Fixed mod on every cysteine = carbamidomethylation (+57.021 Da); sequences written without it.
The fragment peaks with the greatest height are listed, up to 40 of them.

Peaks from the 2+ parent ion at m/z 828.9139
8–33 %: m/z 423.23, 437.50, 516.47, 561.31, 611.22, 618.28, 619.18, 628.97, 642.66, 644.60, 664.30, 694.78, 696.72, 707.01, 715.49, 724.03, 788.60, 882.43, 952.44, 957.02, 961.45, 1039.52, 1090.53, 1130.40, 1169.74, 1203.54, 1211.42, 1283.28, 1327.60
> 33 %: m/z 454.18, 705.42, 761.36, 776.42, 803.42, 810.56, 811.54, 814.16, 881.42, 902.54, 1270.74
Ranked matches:
#1 [+26.0157]-ALQDLENAASGDATVR - probable
Intensity explained: 36% | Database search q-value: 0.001 | Neutral mass: 1655.813 Da | Residues the ladder does not order: A1-L2, Q3-D4, A13-R16
Peak assignments:
561.31,y5
618.28,y6
705.42,y7
776.42,y8
961.45,y10
1090.53,y11
1203.54,y12
724.03,y14++
454.18,b4
810.56,b7
881.42,b8
952.44,b9
1039.52,b10
1211.42,b12

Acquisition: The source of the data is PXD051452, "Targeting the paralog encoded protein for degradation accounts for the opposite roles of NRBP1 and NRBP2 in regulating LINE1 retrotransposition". The biological material was derived from Homo sapiens. The sample: strain: MCF-7; material: cells; extract: immunoprecipitate, in-gel trypsin digest. The proteins had been digested by trypsin. MS2 resolution: low (0.5 m/z tolerance).